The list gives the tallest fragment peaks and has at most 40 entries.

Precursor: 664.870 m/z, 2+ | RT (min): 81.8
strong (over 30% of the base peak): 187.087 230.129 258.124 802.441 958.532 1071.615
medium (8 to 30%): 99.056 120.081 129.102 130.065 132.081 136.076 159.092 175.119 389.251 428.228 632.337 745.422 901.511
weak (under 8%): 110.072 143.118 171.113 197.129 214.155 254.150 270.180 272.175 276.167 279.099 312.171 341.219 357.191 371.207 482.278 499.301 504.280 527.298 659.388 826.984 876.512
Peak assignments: {"175.12": "y1", "276.17": "y2", "389.25": "y3", "504.28": "y4", "632.34": "y5", "745.42": "y6", "802.44": "y7", "901.51": "y8", "958.53": "y9", "1071.62": "y10", "258.12": "b2", "371.21": "b3", "428.23": "b4", "527.30": "b5", "230.13": "a2", "499.30": "a5", "143.12": "LG-CO internal", "171.11": "LG internal", "270.18": "LGV internal", "357.19": "WLG internal", "159.09": "imm W"}
Top hit: AWLGVGIQDLTR
Probability correct: 99%
Modifications: none
Monoisotopic mass: 1327.7248 Da
Matched intensity: 72%
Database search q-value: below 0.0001
Source protein: Peptidase, S1C (Protease Do) subfamily (MXAN_2995, Q1D819)
Position in protein: 285-296
Organism: Myxococcus xanthus
Observed mass: 1327.725 Da
Residues whose order the peaks leave open: A1-W2

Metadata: organism=Myxococcus xanthus DK 1622. Conditions of this sample: strain: DK1622 derivative. Digestion: trypsin. Acquired on Q Exactive.